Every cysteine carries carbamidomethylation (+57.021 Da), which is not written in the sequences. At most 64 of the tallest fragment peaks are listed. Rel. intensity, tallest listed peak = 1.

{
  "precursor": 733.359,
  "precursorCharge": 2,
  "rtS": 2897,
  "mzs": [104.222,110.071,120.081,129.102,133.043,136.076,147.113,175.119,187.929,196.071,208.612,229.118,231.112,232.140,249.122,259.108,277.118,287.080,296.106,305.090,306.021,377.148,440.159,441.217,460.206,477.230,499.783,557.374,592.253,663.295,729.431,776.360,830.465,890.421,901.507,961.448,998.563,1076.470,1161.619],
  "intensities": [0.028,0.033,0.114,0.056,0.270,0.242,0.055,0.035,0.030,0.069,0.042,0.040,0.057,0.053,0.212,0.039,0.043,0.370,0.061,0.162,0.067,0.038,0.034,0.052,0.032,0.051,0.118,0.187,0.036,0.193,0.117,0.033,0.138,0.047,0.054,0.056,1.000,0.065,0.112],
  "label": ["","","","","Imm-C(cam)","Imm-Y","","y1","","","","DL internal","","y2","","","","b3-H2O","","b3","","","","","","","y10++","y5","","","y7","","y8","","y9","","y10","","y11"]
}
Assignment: GSCYPATGDLLVGR (near certain, 99%)
Modified residues: only the fixed ones; Chemical formula: C62H100N18O21S; Cleavages seen: 8 of 13; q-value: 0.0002; Taxon: Homo sapiens; Order not shown by the fragments: G1-C3, G8-D9, L10-V12

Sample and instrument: The sample was obtained from Homo sapiens. Conditions of this sample: run type: fraction series; material: kidney cortex biopsy, pooled; fraction: gel slice 05. Cleaved with trypsin. MS/MS acquired on Q Exactive HF.